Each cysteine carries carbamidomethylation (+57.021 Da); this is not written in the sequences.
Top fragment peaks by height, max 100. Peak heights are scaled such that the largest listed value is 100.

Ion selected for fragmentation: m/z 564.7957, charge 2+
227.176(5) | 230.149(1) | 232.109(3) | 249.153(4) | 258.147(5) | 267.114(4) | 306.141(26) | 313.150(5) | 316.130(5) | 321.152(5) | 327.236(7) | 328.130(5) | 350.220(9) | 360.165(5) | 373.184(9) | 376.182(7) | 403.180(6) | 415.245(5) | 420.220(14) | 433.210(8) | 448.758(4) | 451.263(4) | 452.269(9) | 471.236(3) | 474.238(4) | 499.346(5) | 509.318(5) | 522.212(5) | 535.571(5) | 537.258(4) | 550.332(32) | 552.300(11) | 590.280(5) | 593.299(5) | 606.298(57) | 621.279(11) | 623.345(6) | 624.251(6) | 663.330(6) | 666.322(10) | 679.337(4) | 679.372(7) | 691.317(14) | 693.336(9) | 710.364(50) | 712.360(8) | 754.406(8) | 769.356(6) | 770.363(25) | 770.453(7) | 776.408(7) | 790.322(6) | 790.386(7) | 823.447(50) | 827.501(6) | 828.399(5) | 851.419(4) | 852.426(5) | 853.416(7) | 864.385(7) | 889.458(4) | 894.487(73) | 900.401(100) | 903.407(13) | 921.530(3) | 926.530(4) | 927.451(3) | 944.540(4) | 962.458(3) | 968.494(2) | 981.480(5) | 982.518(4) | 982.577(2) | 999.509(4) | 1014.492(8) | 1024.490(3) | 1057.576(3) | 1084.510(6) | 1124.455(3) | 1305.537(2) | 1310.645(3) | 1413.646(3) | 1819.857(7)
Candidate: AYALCVLYR
Chance of being right: 0.99
Formula: C52H81N13O13S
Theoretical neutral mass: 1127.5798 Da
Precursor mass error: -2.6 ppm
Share of listed intensity explained: 30%
Bonds covered: 5 of 8
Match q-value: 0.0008
Protein's organism: Homo sapiens
Precursor neutral mass: 1127.577 Da
Order not shown by the fragments: A1-Y2, L7-R9
What each peak is: 894.487 y7, 823.447 y6, 710.364 y5, 550.332 y4, 306.141 b3, 693.336 y5-17, 321.152 y2-17, 451.263 y3

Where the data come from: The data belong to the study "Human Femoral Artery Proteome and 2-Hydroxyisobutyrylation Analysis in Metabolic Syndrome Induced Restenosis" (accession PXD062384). Species sampled: Homo sapiens. Digestion of the proteins employed trypsin. Data were collected on timsTOF Pro. These are deconvoluted peaks, so an ion of higher charge, the precursor included, can appear at its 1+ m/z.